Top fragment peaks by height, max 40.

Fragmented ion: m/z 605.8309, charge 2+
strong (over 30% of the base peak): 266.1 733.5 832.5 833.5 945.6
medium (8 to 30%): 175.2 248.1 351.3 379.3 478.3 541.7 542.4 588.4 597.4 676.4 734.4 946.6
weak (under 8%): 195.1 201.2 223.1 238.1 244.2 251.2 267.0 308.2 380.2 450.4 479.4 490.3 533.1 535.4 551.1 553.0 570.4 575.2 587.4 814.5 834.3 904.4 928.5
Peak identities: {"y1": 175.2, "y6": 676.4, "y7": 733.5, "y8": 832.5, "y9": 945.6, "y10^2": 541.7, "y11^2": 570.4, "b3": 266.1, "b4": 379.3, "b5": 478.3, "b6": 535.4, "y8-H2O": 814.5, "y9-NH3": 928.5, "b3-H2O": 248.1, "a3": 238.1, "a4": 351.3, "a5": 450.4, "b4 isotope": 380.2, "b5 isotope": 479.4, "y7 isotope": 734.4, "y8 isotope": 833.5, "y9 isotope": 946.6}
Match: AGHLVGTTVAER
ID confidence: firm
Chemical formula: C51H87N17O17
Precursor mass error: +0.5 ppm
Matched intensity: 84%
Backbone bonds with an ion: 7 of 11
Measured neutral mass: 1209.647 Da

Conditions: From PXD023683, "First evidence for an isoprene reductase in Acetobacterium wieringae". Experimental condition: organism: enrichment culture (Acetobacterium wieringae and Comamonas sp.); material: cells; medium: H2/bicarbonate minimal medium; treatment: no isoprene; time: 10 days. For digestion, trypsin was used. The measurements used Orbitrap Fusion Lumos as the mass spectrometer and HCD for fragmentation. Expect fragment mass errors of up to 0.5 m/z.